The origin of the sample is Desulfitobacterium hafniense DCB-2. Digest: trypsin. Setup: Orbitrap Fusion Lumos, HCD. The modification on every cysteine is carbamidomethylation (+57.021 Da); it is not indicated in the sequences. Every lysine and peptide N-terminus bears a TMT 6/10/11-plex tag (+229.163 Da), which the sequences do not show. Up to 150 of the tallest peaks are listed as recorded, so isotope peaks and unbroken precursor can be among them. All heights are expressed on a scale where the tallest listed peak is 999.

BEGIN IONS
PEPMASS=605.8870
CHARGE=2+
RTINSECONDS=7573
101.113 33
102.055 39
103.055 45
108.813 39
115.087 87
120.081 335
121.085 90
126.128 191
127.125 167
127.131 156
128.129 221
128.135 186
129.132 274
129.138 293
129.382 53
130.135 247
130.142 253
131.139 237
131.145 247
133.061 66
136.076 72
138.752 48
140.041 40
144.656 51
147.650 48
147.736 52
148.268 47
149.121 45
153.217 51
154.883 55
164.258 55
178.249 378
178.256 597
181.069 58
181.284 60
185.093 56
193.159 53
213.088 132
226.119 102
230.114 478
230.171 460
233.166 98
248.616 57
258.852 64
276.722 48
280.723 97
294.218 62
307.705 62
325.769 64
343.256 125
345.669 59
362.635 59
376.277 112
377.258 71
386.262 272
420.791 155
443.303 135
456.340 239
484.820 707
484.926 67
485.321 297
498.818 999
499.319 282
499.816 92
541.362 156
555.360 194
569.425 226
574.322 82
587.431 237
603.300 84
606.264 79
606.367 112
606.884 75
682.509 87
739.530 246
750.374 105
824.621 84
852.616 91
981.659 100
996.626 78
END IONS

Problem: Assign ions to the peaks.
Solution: 102.055 imm. E | 126.128 reporter ion | 127.125 reporter ion | 127.131 reporter ion | 128.129 reporter ion | 128.135 reporter ion | 129.132 reporter ion | 129.138 reporter ion | 130.135 reporter ion | 130.142 reporter ion | 131.139 reporter ion | 131.145 reporter ion | 133.061 y1+ | 213.088 y2-NH3+ | 230.114 y2+ | 230.171 whole tag | 343.256 b1+ | 456.340 b2+ | 569.425 b3+ | 682.509 b4+ | 739.530 b5+ | 824.621 a6+ | 852.616 b6+ | 981.659 b7+

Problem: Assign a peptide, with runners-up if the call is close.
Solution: LLLLGLEPN
Match confidence: 99%

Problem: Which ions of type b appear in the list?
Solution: b1, b2, b3, b4, b5, b6 and b7.

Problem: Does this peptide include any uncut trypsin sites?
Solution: It has none.

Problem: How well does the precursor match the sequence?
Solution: m/z (calc) = 605.8841; error = +4.9 ppm.